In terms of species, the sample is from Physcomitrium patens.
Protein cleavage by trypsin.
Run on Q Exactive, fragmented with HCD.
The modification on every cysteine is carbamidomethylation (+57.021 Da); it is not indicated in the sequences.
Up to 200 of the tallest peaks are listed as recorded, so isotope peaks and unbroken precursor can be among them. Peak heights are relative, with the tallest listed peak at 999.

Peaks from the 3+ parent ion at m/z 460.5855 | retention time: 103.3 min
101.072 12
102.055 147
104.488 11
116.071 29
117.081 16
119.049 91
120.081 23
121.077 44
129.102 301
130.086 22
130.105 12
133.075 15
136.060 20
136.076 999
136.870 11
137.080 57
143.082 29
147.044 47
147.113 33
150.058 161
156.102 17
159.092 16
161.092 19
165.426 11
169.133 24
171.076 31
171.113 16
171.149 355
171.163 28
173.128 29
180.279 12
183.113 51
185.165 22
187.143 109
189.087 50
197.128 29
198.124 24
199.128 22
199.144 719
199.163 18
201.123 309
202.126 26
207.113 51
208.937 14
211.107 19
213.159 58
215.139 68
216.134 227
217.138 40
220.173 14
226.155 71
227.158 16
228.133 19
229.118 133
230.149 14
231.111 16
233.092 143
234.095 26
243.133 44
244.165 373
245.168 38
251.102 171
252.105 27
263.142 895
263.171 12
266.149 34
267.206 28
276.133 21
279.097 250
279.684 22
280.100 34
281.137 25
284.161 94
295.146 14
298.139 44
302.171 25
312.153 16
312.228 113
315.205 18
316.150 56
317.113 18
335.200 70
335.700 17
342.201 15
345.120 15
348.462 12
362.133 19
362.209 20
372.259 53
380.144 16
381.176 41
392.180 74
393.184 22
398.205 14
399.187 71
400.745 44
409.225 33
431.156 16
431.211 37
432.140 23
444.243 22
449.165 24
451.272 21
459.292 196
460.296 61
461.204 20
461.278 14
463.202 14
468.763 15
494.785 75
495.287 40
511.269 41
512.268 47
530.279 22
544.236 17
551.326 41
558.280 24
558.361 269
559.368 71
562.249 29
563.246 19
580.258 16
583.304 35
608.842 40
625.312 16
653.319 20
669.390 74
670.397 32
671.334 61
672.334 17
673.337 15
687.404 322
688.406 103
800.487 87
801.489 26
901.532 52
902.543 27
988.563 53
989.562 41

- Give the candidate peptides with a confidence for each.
  YDLSTIEVSKPK
Certainty: very strong, 99%

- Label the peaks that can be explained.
  136.076 [imm(Y)], 244.165 [y2], 687.404 [y6], 129.102 [y1-18], 558.361 [y5], 279.097 [b2], 251.102 [a2], 102.055 [imm(E)], 688.406 [y6 iso1], 284.161 [LST-18 internal], 800.487 [y7], 494.785 [y9^2], 392.180 [b3], 669.390 [y6-18], 226.155 [y2-18], 559.368 [y5 iso1], 335.200 [y6-18^2], 137.080 [imm(Y) iso1], 316.150 [DLS internal], 988.563 [y9], 372.259 [y3], 901.532 [y8], 400.745 [y7^2], 298.139 [DLS-18 internal], 551.326 [y10^2], 989.562 [y9 iso1], 608.842 [y11^2], 495.287 [y9^2 iso1], 245.168 [y2 iso1], 431.211 [STIE internal], 280.100 [b2 iso1], 147.113 [y1], 670.397 [y6-18 iso1], 562.249 [b5-18], 252.105 [a2 iso1], 902.543 [y8 iso1], 801.489 [y7 iso1], 302.171 [LST internal], 130.086 [y1-17], 393.184 [b3 iso1], 444.243 [EVSK internal], 279.684 [y5^2], 451.272 [y8^2], 315.205 [VSK internal], 335.700 [y6-18^2 iso1], 580.258 [b5], 227.158 [y2-18 iso1], 342.201 [IEV internal], 230.149 [y4^2], 130.105 [y1-18 iso1]

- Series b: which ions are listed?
  b2, b3 and b5.

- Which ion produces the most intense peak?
  Ion: imm(Y). m/z: 136.076. Corresponds to the immonium ion of tyrosine.

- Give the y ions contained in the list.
  y1, y2, y3, y4, y5, y6, y7, y8, y9, y10 and y11.

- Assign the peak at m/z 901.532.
  You are looking at y8 at m/z 901.532, which corresponds to the last 8 residues (TIEVSKPK), charge 1+.